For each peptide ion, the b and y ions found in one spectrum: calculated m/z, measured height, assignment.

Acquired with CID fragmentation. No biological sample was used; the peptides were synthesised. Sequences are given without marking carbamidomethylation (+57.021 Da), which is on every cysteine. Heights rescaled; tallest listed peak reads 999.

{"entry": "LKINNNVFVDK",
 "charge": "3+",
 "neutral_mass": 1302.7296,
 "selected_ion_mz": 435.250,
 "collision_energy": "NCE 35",
 "mz": [147.113, 242.186, 254.642, 262.140, 304.176, 349.203, 361.208, 398.737, 418.219, 469.313, 472.272, 475.241, 508.277, 531.783, 579.319, 583.356, 595.830, 607.345, 697.399, 796.468],
 "intensity": [10, 30, 90, 30, 20, 190, 180, 490, 40, 30, 40, 30, 999, 80, 10, 10, 40, 110, 100, 40],
 "ion": ["y1", "b2", "y4 2+", "y2", "y5 2+", "b6 2+", "y3", "b7 2+", "y7 2+", "b4", "b8 2+", "y8 2+", "y4", "y9 2+", "b10 2+", "b5", "y10 2+", "y5", "b6", "b7"]}

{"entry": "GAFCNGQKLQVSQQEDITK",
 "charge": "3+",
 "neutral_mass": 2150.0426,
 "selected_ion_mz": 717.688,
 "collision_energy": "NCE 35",
 "mz": [238.639, 248.160, 276.134, 361.245, 367.190, 431.219, 432.195, 436.165, 474.735, 476.271, 488.737, 524.269, 550.208, 552.766, 588.299, 602.301, 605.314, 607.229, 644.841, 645.817, 708.888, 709.846, 733.373, 735.288, 772.918, 773.875, 801.428, 838.396, 858.450, 861.431, 863.383, 895.910, 938.465, 948.463, 952.452, 976.467, 1002.976, 1011.999, 1047.532, 1104.526, 1175.590, 1203.594, 1288.674, 1290.626],
 "intensity": [11, 114, 79, 79, 11, 68, 34, 148, 182, 193, 114, 193, 23, 318, 409, 681, 307, 57, 295, 284, 284, 68, 363, 68, 23, 238, 34, 148, 942, 295, 261, 148, 386, 999, 250, 261, 204, 148, 431, 136, 102, 125, 34, 11],
 "ion": ["y4 2+", "y2", "b3", "y3", "y6 2+", "y7 2+", "b8 2+", "b4", "y8 2+", "y4", "b9 2+", "y9 2+", "b5", "b10 2+", "y10 2+", "b11 2+", "y5", "b6", "y11 2+", "b12 2+", "y12 2+", "b13 2+", "y6", "b7", "y13 2+", "b14 2+", "y14 2+", "b15 2+", "y15 2+", "y7", "b8", "b16 2+", "y16 2+", "y8", "b17 2+", "b9", "b18 2+", "y17 2+", "y9", "b10", "y10", "b11", "y11", "b12"]}

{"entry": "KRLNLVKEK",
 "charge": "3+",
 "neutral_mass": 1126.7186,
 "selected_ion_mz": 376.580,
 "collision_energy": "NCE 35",
 "mz": [147.113, 276.155, 362.745, 404.250, 426.793, 491.314, 500.319, 503.319, 724.483],
 "intensity": [125, 62, 125, 250, 62, 687, 999, 187, 62],
 "ion": ["y1", "y2", "b6 2+", "y3", "b7 2+", "b8 2+", "y8 2+", "y4", "b6"]}

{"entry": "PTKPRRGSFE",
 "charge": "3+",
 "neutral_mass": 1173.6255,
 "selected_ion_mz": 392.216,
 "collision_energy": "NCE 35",
 "mz": [148.060, 199.108, 376.196, 424.722, 488.770, 514.293, 539.294],
 "intensity": [10, 10, 50, 110, 350, 40, 999],
 "ion": ["y1", "b2", "y6 2+", "y7 2+", "y8 2+", "b9 2+", "y9 2+"]}